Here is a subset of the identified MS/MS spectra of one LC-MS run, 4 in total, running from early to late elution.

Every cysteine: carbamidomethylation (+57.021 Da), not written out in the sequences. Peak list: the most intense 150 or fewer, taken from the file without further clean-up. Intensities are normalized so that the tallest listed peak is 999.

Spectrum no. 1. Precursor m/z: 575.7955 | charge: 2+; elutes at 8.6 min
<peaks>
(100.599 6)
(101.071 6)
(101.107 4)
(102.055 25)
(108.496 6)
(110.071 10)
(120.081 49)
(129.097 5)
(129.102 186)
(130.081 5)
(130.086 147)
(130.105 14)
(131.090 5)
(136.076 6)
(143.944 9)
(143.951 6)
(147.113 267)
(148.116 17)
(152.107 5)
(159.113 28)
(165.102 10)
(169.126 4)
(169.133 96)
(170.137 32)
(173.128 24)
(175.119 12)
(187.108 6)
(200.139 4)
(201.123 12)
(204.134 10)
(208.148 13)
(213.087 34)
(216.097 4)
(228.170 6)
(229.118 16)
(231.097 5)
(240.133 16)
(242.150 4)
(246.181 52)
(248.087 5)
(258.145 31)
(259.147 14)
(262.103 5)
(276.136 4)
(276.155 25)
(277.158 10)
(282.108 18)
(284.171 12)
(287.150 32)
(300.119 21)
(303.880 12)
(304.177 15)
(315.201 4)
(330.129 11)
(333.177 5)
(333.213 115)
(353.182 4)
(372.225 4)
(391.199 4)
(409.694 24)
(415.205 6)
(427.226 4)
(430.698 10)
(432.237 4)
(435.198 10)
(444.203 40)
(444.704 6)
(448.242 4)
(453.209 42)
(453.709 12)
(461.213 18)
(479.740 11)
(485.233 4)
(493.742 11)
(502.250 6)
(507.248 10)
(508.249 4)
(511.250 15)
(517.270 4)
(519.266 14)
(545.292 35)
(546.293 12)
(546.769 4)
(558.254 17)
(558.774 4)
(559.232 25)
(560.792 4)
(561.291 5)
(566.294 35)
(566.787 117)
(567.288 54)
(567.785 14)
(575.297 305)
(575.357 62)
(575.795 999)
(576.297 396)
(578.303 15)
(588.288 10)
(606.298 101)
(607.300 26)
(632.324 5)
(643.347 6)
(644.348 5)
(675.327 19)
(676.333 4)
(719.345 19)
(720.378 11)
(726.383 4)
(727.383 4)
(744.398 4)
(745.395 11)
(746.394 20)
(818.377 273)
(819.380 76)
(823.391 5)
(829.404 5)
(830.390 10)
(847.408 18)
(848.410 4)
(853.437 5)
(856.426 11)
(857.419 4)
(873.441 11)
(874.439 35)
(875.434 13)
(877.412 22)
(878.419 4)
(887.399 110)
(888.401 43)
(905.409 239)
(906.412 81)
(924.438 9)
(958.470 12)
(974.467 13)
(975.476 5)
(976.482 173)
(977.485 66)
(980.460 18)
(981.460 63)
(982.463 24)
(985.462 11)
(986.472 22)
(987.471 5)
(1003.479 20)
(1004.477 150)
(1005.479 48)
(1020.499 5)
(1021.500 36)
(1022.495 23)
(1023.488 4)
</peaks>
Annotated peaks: 101.07 is Q immonium, 101.11 is K immonium, 120.08 is F immonium, 129.10 is y1-H2O, 130.09 is y1-NH3, 130.11 is y1-H2O M+1, 131.09 is y1-NH3 M+1, 147.11 is y1, 148.12 is y1 M+1, 159.11 is internal SV-CO, 187.11 is internal SV, 213.09 is internal PD, 216.10 is internal QS, 228.17 is y2-H2O, 246.18 is y2, 282.11 is internal SPD-H2O, 287.15 is b2-NH3, 300.12 is internal SPD, 304.18 is b2, 315.20 is y3-H2O, 333.21 is y3, 409.69 is b7²⁺, 415.21 is b3-NH3, 432.24 is b3, 444.20 is b8-H2O²⁺, 444.70 is b8-H2O²⁺ M+1, 448.24 is y4, 453.21 is b8²⁺, 453.71 is b8²⁺ M+1, 493.74 is b9-H2O²⁺, 519.27 is b4, 545.29 is y5, 546.29 is y5 M+1, 566.79 is prec-H2O²⁺, 567.29 is prec-H2O²⁺ M+1, 567.79 is prec-H2O²⁺ M+2, 575.80 is prec²⁺, 576.30 is prec²⁺ M+1, 578.30 is a5, 588.29 is b5-H2O, 606.30 is b5, 607.30 is b5 M+1, 632.32 is y6, 818.38 is b7, 819.38 is b7 M+1, 829.40 is y8-H2O, 830.39 is y8-NH3, 847.41 is y8, 848.41 is y8 M+1, 877.41 is a8, 878.42 is a8 M+1, 887.40 is b8-H2O, 888.40 is b8-H2O M+1, 905.41 is b8, 906.41 is b8 M+1, 976.48 is a9, 977.49 is a9 M+1, 986.47 is b9-H2O, 987.47 is b9-H2O M+1, 1004.48 is b9, 1005.48 is b9 M+1
Top hit: FRQSSPDSVK
How sure: 99%
Theoretical neutral mass: 1149.5778 Da; Bond coverage: 8 of 9; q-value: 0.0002; Observed mass: 1149.576 Da; Order not fixed by the main ion series: F1-R2

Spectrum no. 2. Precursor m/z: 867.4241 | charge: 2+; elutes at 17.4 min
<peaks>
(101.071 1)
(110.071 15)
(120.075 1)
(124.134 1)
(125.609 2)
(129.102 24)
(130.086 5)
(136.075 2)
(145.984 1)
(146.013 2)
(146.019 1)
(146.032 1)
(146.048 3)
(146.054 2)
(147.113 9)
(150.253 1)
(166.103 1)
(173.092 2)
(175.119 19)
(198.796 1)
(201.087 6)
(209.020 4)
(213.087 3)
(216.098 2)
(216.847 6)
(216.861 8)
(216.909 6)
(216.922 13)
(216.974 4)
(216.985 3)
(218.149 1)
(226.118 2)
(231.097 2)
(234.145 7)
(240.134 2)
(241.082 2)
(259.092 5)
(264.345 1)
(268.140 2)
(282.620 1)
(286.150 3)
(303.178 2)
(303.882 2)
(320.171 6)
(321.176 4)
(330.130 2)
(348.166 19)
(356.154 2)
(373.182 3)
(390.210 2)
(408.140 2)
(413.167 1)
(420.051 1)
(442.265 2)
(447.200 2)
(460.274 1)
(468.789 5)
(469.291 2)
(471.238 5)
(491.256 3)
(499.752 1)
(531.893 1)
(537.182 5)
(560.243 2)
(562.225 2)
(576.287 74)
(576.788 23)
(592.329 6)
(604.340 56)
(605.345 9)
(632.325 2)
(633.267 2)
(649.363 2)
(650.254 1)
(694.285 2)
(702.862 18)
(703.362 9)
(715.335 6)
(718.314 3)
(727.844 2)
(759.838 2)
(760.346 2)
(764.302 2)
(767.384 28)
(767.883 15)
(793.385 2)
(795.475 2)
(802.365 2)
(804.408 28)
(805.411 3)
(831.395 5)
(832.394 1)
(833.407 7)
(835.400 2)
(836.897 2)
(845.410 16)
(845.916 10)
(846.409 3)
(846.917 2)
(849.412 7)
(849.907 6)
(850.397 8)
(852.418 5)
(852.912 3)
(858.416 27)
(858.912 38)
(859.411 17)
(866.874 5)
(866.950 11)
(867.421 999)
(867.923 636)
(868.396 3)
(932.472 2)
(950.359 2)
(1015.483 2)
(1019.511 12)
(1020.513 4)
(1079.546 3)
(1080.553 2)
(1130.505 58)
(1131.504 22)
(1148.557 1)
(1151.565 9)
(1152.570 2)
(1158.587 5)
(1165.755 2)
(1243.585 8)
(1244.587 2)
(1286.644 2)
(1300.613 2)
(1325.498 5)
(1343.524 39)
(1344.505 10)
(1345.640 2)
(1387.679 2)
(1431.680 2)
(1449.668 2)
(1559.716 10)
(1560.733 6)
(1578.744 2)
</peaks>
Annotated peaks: 101.07 is Q immonium, 173.09 is a2, 175.12 is y1, 201.09 is b2, 213.09 is internal ET-H2O, 216.10 is internal SQ, 231.10 is internal ET, 241.08 is internal EE-H2O, 259.09 is internal EE, 286.15 is y2-NH3, 303.18 is y2, 330.13 is b3, 373.18 is y3-NH3, 390.21 is y3, 413.17 is b4-H2O, 491.26 is y4, 604.34 is y5, 605.35 is y5 M+1, 702.86 is y12²⁺, 703.36 is y12²⁺ M+1, 715.34 is b6, 767.38 is y13²⁺, 767.88 is y13²⁺ M+1, 802.37 is b7, 833.41 is y7, 858.42 is prec-H2O²⁺, 858.91 is prec-NH3²⁺, 859.41 is prec-NH3²⁺ M+1, 867.42 is prec²⁺, 867.92 is prec²⁺ M+1, 932.47 is y8, 1015.48 is b9, 1019.51 is y9, 1020.51 is y9 M+1, 1130.51 is b10, 1131.50 is b10 M+1, 1158.59 is y10-NH3, 1243.59 is b11, 1244.59 is b11 M+1, 1286.64 is y11-NH3, 1387.68 is y12-NH3, 1431.68 is b13, 1559.72 is b14
Top hit: AEETQRSVNDLTSQR
How sure: 99%
Theoretical neutral mass: 1732.8340 Da; Bond coverage: 11 of 14; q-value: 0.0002; Observed mass: 1732.834 Da; Order not fixed by the main ion series: A1-E2, T4-R6

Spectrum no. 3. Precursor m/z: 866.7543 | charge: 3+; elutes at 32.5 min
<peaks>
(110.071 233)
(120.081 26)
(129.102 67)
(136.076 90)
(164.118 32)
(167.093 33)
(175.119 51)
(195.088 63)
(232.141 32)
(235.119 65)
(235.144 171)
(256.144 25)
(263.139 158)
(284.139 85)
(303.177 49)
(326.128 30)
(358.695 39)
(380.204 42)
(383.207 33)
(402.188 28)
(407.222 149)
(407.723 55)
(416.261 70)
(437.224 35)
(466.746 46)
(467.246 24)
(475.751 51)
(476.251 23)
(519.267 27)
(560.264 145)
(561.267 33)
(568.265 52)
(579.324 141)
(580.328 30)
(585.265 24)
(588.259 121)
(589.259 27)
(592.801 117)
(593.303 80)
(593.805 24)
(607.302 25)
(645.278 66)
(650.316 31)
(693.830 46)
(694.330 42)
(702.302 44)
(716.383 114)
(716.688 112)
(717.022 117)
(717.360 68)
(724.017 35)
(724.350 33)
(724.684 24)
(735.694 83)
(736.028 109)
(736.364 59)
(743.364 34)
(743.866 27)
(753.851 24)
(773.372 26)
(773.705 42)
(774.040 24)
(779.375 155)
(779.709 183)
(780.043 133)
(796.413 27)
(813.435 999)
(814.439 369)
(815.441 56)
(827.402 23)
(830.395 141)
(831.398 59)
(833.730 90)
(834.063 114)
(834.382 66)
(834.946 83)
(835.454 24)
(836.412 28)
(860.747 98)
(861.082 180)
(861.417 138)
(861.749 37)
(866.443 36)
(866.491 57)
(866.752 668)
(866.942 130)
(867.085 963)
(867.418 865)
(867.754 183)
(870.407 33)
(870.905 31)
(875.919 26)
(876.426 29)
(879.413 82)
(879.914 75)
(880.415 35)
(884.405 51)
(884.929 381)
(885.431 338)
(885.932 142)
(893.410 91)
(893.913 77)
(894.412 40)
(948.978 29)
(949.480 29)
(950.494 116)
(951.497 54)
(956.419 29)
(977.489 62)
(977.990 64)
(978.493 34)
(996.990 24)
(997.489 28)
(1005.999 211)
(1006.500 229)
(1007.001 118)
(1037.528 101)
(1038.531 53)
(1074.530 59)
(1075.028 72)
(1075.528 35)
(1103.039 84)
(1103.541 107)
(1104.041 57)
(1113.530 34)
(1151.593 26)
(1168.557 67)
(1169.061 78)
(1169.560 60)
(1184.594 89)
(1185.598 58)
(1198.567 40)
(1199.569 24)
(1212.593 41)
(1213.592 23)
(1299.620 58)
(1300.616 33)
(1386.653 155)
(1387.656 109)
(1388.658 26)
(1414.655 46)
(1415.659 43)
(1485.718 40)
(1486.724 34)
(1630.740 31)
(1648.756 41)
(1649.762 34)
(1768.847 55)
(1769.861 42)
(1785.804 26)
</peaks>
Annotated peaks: 110.07 is H immonium, 120.08 is F immonium, 136.08 is Y immonium, 167.09 is internal GH-CO, 175.12 is y1, 195.09 is internal GH, 232.14 is y2, 235.12 is internal HP, 235.14 is a2, 256.14 is internal PW-CO, 263.14 is b2, 284.14 is internal PW, 303.18 is y3, 326.13 is internal MGH, 358.70 is y6²⁺, 380.20 is internal HGGK, 383.21 is internal PWV, 407.22 is y7²⁺, 407.72 is y7²⁺ M+1, 416.26 is y4, 475.75 is y8²⁺, 476.25 is y8²⁺ M+1, 519.27 is y9²⁺, 560.26 is a5, 561.27 is a5 M+1, 579.32 is y5, 580.33 is y5 M+1, 585.27 is internal PWVSD, 588.26 is b5, 589.26 is b5 M+1, 592.80 is y10²⁺, 593.30 is y10²⁺ M+1, 593.81 is y10²⁺ M+2, 645.28 is b6, 650.32 is b12²⁺, 693.83 is y12²⁺, 694.33 is y12²⁺ M+1, 702.30 is b7, 716.38 is y6, 735.69 is y20³⁺, 736.03 is y20³⁺ M+1, 736.36 is y20³⁺ M+2, 743.36 is y13²⁺, 743.87 is y13²⁺ M+1, 779.38 is y21³⁺, 779.71 is y21³⁺ M+1, 780.04 is y21³⁺ M+2, 796.41 is y7-NH3, 813.44 is y7, 814.44 is y7 M+1, 815.44 is y7 M+2, 827.40 is y14-H2O²⁺, 830.40 is b8, 831.40 is b8 M+1, 833.73 is y22³⁺, 834.06 is y22³⁺ M+1, 860.75 is prec-H2O³⁺, 861.08 is prec-NH3³⁺, 861.42 is prec-NH3³⁺ M+1, 861.75 is prec-NH3³⁺ M+2, 866.75 is prec³⁺, 867.09 is prec³⁺ M+1, 867.42 is prec³⁺ M+2, 867.75 is prec³⁺ M+3, 875.92 is y15-H2O²⁺, 876.43 is y15-H2O²⁺ M+1, 884.41 is b16-H2O²⁺, 884.93 is y15²⁺, 885.43 is y15²⁺ M+1, 885.93 is y15²⁺ M+2, 893.41 is b16²⁺, 893.91 is b16²⁺ M+1, 894.41 is b16²⁺ M+2, 948.98 is y16²⁺, 949.48 is y16²⁺ M+1, 950.49 is y8, 951.50 is y8 M+1, 977.49 is y17²⁺, 977.99 is y17²⁺ M+1, 978.49 is y17²⁺ M+2, 996.99 is y18-H2O²⁺, 997.49 is y18-H2O²⁺ M+1, 1006.00 is y18²⁺, 1006.50 is y18²⁺ M+1, 1007.00 is y18²⁺ M+2, 1037.53 is y9, 1038.53 is y9 M+1, 1074.53 is y19²⁺, 1075.03 is y19²⁺ M+1, 1075.53 is y19²⁺ M+2, 1103.04 is y20²⁺, 1103.54 is y20²⁺ M+1, 1104.04 is y20²⁺ M+2, 1113.53 is b10, 1168.56 is y21²⁺, 1169.06 is y21²⁺ M+1, 1169.56 is y21²⁺ M+2, 1184.59 is y10, 1185.60 is y10 M+1, 1212.59 is b11, 1213.59 is b11 M+1, 1299.62 is b12, 1300.62 is b12 M+1, 1386.65 is y12, 1387.66 is y12 M+1, 1388.66 is y12 M+2, 1414.66 is b13, 1415.66 is b13 M+1, 1485.72 is y13, 1486.72 is y13 M+1, 1630.74 is b15-H2O, 1648.76 is b15, 1649.76 is b15 M+1, 1768.85 is y15, 1769.86 is y15 M+1, 1785.80 is b16
Top hit: VYMGHGGKPWVSDFSHPHYLAGR
How sure: 99%
Theoretical neutral mass: 2597.2386 Da; Bond coverage: 21 of 22; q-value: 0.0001; Observed mass: 2597.241 Da; Order not fixed by the main ion series: P9-W10

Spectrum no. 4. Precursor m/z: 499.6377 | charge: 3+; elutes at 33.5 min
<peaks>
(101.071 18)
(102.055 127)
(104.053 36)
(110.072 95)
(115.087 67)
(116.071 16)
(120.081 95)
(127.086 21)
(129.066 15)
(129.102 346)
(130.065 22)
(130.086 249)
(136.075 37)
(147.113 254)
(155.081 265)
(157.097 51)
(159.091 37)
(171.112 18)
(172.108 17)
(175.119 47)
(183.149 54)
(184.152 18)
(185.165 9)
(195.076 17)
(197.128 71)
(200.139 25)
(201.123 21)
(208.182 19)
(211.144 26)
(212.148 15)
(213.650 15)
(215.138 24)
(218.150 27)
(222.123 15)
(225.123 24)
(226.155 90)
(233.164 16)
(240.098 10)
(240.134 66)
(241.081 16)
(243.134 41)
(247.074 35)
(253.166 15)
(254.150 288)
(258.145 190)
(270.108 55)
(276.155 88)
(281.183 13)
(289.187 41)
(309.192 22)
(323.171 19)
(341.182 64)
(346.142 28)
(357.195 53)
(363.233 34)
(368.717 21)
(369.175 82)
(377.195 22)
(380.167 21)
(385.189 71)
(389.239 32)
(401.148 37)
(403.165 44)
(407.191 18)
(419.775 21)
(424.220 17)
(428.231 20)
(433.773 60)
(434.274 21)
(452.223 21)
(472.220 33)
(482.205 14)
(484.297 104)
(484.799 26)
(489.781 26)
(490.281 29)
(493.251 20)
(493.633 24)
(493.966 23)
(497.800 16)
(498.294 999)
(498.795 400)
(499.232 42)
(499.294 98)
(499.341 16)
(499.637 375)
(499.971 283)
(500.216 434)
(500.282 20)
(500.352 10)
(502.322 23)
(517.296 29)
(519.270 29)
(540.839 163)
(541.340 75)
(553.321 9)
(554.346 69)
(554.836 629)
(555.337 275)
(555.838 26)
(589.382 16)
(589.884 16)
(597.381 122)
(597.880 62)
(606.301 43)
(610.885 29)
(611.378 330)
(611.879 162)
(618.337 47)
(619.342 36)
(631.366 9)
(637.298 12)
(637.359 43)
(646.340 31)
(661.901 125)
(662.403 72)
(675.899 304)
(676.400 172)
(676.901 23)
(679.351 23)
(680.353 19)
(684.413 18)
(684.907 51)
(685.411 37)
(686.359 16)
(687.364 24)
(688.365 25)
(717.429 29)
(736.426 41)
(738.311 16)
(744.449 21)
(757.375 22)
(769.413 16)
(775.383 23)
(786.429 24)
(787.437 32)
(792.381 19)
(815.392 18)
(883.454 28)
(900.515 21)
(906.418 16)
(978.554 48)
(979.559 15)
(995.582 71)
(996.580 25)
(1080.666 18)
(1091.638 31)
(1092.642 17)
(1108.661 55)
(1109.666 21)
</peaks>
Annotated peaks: 102.06 is E immonium, 104.05 is M immonium, 127.09 is b2-NH3²⁺, 129.10 is y1-H2O, 130.09 is y1-NH3, 147.11 is y1, 213.65 is b3²⁺, 253.17 is b2-NH3, 258.15 is y2-H2O, 276.16 is y2, 368.72 is b6-NH3²⁺, 389.24 is y3, 433.77 is b7²⁺, 434.27 is b7²⁺ M+1, 489.78 is b8-NH3²⁺, 490.28 is b8-NH3²⁺ M+1, 493.63 is prec-H2O³⁺, 493.97 is prec-H2O³⁺ M+1, 499.64 is prec³⁺, 499.97 is prec³⁺ M+1, 502.32 is y4, 554.84 is b9²⁺, 555.34 is b9²⁺ M+1, 555.84 is b9²⁺ M+2, 611.38 is b10²⁺, 611.88 is b10²⁺ M+1, 631.37 is y5, 637.36 is b5-NH3, 675.90 is b11²⁺, 676.40 is b11²⁺ M+1, 676.90 is b11²⁺ M+2, 736.43 is b6-NH3, 744.45 is y6, 978.55 is b8-NH3, 979.56 is b8-NH3 M+1, 995.58 is b8, 996.58 is b8 M+1, 1080.67 is a9, 1091.64 is b9-NH3, 1092.64 is b9-NH3 M+1, 1108.66 is b9, 1109.67 is b9 M+1
Top hit: LRRPMVIEIIEK
How sure: 99%
Theoretical neutral mass: 1495.8909 Da; Bond coverage: 7 of 11; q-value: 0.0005; Observed mass: 1495.891 Da; Order not fixed by the main ion series: L1-R3, P4-V6

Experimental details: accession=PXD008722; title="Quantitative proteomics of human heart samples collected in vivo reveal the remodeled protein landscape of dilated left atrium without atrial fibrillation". The sample under study is from Homo sapiens. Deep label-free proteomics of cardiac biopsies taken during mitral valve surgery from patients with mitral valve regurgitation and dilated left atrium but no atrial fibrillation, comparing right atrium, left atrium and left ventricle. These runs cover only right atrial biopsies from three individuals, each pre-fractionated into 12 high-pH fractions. Sample details: material: right atrium biopsy; clinical group: mitral valve regurgitation; fraction: 5. For digestion, trypsin was used. Instrument = Q Exactive; fragmentation = HCD.